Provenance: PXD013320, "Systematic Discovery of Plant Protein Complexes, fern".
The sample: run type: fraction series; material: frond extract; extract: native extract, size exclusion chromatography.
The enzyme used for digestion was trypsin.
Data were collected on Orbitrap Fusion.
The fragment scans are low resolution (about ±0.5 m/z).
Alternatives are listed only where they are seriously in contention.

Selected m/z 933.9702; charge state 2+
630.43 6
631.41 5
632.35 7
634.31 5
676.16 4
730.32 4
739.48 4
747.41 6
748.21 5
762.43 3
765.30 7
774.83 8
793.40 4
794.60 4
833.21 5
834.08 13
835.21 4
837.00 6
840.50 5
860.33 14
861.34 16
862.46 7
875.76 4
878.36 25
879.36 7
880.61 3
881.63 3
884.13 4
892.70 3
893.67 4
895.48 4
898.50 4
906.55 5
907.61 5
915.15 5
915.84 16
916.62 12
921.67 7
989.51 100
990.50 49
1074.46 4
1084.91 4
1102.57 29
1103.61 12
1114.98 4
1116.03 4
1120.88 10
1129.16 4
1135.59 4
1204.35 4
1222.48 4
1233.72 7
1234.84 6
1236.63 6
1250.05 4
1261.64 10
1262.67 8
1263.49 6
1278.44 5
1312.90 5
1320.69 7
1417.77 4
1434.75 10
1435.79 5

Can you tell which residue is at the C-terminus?
K (lysine).

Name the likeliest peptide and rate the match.
SDMVNSMIPVYQELLK - 99%

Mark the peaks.
y8 at 989.51 | y8 13C at 990.50 | y9 at 1102.57 | b8 at 878.36 | b8-NH3 at 861.34 | b8-H2O at 860.33 | y9 13C at 1103.61 | y12 at 1434.75 | b8-NH3 13C at 862.46 | b7 at 765.30 | y10 at 1233.72 | y11 at 1320.69 | b8 13C at 879.36 | y5 at 630.43 | y10 13C at 1234.84 | y12 13C at 1435.79 | b6 at 634.31 | b10 at 1074.46 | y6 at 793.40 | y12-NH3 at 1417.77

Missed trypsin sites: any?
No missed cleavages.